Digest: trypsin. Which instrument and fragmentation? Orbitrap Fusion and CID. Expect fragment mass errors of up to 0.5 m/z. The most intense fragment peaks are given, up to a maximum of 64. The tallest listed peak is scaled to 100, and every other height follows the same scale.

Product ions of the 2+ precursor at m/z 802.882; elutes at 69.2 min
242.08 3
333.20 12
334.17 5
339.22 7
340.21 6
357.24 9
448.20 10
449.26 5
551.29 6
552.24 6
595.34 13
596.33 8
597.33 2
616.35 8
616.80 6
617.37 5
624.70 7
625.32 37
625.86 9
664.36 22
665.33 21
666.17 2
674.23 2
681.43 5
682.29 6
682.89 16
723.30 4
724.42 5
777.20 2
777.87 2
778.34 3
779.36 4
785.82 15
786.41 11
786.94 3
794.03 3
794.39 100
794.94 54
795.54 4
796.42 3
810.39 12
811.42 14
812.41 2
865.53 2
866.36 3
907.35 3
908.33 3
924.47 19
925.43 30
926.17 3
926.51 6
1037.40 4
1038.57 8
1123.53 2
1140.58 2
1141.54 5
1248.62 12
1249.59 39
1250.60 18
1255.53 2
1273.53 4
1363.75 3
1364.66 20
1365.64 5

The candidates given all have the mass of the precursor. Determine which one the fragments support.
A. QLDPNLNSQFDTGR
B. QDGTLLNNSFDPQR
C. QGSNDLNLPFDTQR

Answer: A, QLDPNLNSQFDTGR. The number of matched b and y ions is 15 for A, 1 for B and 2 for C.

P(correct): 0.99
What each peak is: 242.08 b2, 333.20 y3, 339.22 b3-H2O, 357.24 b3, 448.20 y4, 551.29 b5-NH3, 595.34 y5, 664.36 b6-NH3, 681.43 b6, 682.29 y12^2, 723.30 y6, 778.34 b7-NH3, 794.03 precursor-H2O^2, 810.39 y7, 865.53 b8-NH3, 907.35 y8-NH3, 924.47 y8, 1140.58 b10-NH3, 1248.62 y11, 1255.53 b11-NH3, 1363.75 y12